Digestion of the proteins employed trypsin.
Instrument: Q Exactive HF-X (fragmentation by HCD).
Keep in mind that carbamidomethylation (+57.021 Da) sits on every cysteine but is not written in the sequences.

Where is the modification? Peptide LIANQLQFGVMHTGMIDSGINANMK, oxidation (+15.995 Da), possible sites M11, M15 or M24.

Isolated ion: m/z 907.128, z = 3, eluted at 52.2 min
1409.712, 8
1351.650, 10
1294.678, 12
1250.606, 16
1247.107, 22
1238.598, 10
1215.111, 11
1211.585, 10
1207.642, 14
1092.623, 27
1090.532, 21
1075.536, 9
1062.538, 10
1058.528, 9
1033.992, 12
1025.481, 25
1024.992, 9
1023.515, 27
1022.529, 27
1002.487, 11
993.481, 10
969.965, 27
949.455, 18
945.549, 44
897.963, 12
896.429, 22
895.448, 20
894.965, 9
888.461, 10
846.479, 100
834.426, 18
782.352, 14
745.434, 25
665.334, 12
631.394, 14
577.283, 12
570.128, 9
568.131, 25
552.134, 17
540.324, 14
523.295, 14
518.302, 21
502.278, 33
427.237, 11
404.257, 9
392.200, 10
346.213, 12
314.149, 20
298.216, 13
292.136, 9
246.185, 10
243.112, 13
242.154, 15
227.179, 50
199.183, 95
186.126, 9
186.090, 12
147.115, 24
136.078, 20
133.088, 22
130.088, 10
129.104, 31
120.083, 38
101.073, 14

The modification is placed on M11, which gives LIANQLQFGVM[Oxidation]HTGMIDSGINANMK. Ion(s) y_12 at 1250.606 and y_13 at 1351.650: match for M11, no match for M15. There is a fit between y_8 at 834.426, y_9 at 949.455 and y_12 at 1250.606 and M11, and none between y_8 at 834.426, y_9 at 949.455 and y_12 at 1250.606 and M24.

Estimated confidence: high, 99%
Matched peaks: 101.073: immonium Q, 120.083: immonium F, 129.104: y_1-H2O, 130.088: y_1-NH3, 147.115: y_1, 186.090: AN internal, 199.183: a_2, 227.179: b_2, 242.154: QL internal, 243.112: NQ internal, 298.216: b_3, 314.149: ANQ internal, 392.200: y_3, 427.237: IANQ internal, 523.295: b_5-NH3, 540.324: b_5, 577.283: y_5, 834.426: y_8, 896.429: y_17(2+), 949.455: y_9, 969.965: y_18(2+), 1024.992: y_19-H2O(2+), 1025.481: y_19-NH3(2+), 1033.992: y_19(2+), 1058.528: y_20-CH4SO(2+), 1062.538: y_10, 1090.532: y_20(2+), 1211.585: y_22(2+), 1215.111: y_23-CH4SO(2+), 1238.598: y_23-NH3(2+), 1247.107: y_23(2+), 1250.606: y_12, 1351.650: y_13